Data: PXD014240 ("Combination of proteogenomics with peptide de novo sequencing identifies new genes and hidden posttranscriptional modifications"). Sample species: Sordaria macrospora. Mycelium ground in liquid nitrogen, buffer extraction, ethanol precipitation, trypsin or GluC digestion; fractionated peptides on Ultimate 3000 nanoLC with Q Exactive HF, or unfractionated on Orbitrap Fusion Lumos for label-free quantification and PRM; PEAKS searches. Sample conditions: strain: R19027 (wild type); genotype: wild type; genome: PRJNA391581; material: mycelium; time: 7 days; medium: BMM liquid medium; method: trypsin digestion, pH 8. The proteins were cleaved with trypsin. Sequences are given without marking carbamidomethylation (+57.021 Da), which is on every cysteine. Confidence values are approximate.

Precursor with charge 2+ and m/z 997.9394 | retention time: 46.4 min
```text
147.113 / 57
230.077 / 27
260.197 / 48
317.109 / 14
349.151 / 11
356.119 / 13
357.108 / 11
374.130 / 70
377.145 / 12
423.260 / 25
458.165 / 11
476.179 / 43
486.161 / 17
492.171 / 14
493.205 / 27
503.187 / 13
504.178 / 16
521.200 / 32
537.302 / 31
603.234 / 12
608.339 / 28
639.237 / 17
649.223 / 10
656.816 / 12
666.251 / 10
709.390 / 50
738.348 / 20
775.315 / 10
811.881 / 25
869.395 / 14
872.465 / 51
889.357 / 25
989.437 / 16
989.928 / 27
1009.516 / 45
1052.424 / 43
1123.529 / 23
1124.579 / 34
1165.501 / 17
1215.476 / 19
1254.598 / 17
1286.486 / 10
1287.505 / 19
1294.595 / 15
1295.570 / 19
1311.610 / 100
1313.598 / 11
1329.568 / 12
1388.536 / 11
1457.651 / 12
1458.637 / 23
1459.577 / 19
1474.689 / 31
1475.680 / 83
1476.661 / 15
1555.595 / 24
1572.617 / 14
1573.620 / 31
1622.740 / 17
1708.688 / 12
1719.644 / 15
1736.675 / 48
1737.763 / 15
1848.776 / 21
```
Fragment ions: 147.11 (y1 +K), 260.20 (y2 +I), 423.26 (y3 +Y), 537.30 (y4 +N), 608.34 (y5 +A), 709.39 (y6 +T), 872.47 (y7 +Y), 1009.52 (y8 +H), 1254.60 (y10 +MN), 1311.61 (y11 +G), 1474.69 (y12 +Y), 374.13 (b4), 521.20 (b5 +F), 1286.49 (b11), 1572.62 (b14 +TAN), 1848.78 (b16 +YI), 1294.60 (y11-NH3), 1457.65 (y12-NH3), 356.12 (b4-H2O), 357.11 (b4-NH3), 503.19 (b5-H2O), 504.18 (b5-NH3), 666.25 (b6-H2O), 1555.60 (b14-NH3), 493.21 (a5), 989.44 (precursor-NH3^2), 230.08 (int(ND)), 317.11 (int(SND)), 349.15 (int(ANY)), 377.15 (int(NDF))
Call: GSNDFYGMNHYTANYIK
Estimated confidence: 99%
Modifications: none
Chemical formula: C89H123N23O28S
Precursor mass error: +0.7 ppm
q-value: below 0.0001
From protein: beta-glucosidase (SMACR_02293, A0A8S8ZHS7)
Location: 298-314
Protein's organism: Sordaria macrospora
Residues the ladder does not order: G1-D4, M8-N9